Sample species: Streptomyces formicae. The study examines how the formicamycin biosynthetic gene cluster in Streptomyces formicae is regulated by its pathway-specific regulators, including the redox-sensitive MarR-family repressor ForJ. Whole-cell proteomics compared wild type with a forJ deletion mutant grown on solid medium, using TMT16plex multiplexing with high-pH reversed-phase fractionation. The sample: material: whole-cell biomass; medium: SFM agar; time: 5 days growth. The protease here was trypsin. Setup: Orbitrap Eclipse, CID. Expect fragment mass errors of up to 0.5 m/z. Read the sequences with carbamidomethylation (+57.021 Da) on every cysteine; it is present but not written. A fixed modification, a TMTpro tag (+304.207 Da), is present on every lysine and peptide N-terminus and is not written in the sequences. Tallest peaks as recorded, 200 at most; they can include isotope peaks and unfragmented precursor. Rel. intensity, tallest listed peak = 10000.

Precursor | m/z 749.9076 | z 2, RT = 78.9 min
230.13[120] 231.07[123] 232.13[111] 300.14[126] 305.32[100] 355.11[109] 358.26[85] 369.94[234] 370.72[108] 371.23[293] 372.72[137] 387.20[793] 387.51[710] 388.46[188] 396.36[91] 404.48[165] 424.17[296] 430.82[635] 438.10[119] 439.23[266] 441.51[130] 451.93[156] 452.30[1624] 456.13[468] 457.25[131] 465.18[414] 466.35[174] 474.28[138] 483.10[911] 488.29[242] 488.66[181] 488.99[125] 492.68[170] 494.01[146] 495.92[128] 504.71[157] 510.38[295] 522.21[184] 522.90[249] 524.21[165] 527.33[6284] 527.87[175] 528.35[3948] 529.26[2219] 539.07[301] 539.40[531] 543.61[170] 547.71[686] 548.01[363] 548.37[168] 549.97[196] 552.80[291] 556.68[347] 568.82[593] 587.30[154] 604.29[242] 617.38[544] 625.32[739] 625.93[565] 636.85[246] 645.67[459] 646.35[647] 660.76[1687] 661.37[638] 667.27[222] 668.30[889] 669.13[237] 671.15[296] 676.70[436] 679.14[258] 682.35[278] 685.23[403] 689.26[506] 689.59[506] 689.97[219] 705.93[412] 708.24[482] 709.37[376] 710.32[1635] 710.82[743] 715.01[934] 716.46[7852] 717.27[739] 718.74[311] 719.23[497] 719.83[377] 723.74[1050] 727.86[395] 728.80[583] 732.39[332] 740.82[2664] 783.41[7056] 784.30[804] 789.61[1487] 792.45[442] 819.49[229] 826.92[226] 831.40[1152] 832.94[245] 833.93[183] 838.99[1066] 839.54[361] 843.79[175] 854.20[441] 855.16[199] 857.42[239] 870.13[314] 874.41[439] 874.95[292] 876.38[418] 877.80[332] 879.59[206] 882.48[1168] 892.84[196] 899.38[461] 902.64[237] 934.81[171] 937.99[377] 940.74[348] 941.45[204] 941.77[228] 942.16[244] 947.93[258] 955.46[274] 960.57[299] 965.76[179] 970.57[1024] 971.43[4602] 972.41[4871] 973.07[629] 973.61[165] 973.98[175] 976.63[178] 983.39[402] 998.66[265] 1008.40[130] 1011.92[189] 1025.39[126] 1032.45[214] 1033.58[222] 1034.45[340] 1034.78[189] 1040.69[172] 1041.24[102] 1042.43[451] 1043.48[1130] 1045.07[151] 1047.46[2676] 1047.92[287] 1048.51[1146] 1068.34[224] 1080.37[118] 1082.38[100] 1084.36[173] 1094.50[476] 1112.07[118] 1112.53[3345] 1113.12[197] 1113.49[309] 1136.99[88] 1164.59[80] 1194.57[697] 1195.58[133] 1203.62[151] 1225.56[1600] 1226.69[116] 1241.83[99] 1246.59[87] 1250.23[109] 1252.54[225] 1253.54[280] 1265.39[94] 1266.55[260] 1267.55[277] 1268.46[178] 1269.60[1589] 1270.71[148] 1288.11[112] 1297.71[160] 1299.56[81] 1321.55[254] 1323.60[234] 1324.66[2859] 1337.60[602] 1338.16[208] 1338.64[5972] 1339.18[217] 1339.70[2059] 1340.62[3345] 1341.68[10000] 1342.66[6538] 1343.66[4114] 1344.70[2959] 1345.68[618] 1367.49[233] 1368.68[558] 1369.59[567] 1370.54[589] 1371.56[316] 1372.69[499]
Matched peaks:
ion	m/z
y3	387.20
y5	617.38
y6	716.46
y7	831.40
y8	960.57
y9	1047.46
b1	452.30
b2	539.40
b3	668.30
b4	783.41
b5	882.48
b7	1112.53
b8	1225.56
b9	1324.66
b7-H2O	1094.50
parent-H2O^2	740.82
b3 isotope	669.13
y6 isotope	717.27
b4 isotope	784.30
b8 isotope	1226.69
Assignment: FSEDVTELVR - 0.99
Molecular formula: C60[13C]7H108N14[15N]2O22 | Precursor error: +0.5 ppm | Backbone bonds with an ion: 8 of 9 | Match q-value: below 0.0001 | From protein: Putative membrane protein (KY5_4282c, A0A291QBX6) | Protein positions: 195-204 | Organism: Streptomyces formicae | Measured neutral mass: 1497.801 Da